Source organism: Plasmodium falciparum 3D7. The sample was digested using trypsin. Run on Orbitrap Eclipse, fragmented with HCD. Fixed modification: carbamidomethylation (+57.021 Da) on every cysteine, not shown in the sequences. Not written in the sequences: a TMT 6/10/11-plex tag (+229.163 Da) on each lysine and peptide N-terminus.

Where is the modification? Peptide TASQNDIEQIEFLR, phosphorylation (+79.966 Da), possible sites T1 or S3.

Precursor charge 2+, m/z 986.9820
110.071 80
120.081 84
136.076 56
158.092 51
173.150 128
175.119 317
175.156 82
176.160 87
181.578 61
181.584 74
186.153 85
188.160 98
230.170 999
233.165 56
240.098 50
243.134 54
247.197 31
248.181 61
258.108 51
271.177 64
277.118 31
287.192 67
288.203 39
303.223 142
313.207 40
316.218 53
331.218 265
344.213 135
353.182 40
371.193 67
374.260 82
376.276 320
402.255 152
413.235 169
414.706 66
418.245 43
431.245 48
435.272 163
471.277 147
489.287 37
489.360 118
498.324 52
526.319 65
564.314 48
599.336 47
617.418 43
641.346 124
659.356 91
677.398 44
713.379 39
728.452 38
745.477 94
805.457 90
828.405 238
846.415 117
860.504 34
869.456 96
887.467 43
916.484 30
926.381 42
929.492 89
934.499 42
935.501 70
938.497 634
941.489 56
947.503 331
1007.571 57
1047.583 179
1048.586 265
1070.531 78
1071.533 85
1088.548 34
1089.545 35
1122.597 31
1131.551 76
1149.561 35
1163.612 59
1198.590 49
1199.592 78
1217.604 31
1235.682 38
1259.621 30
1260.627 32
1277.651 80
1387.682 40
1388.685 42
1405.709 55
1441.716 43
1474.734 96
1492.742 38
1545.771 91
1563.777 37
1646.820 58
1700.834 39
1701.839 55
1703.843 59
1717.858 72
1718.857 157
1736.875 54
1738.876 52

The modification is assigned to S3: TAS(+79.97)QNDIEQIEFLR. b1 at 331.218 and b2 at 402.255: consistent with S3, not with T1.

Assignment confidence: confident
Peak annotations:
whole tag 230.170
y1 175.119
b1 331.218
b6-H3PO4 828.405
y8 1047.583
y3 435.272
b2 402.255
b3-H3PO4 471.277
a1 303.223
y6 805.457
b8-H3PO4 M+1 1071.533
immonium F 120.081
a2 374.260
b8-H3PO4 1070.531
internal IEQ 371.193
y2-NH3 271.177
b7-H3PO4 941.489
y1-NH3 158.092
b9-H3PO4 1198.590
y4 564.314
b4-H3PO4 599.336
y5 677.398
y3-NH3 418.245
y11-NH3 M+1 1388.685
b6 926.381
y7 934.499
internal IEQ-H2O 353.182
y11-NH3 1387.682
b5-H3PO4 713.379
y2 288.203
y10-NH3 M+1 1260.627
y7-H2O 916.484
y10-NH3 1259.621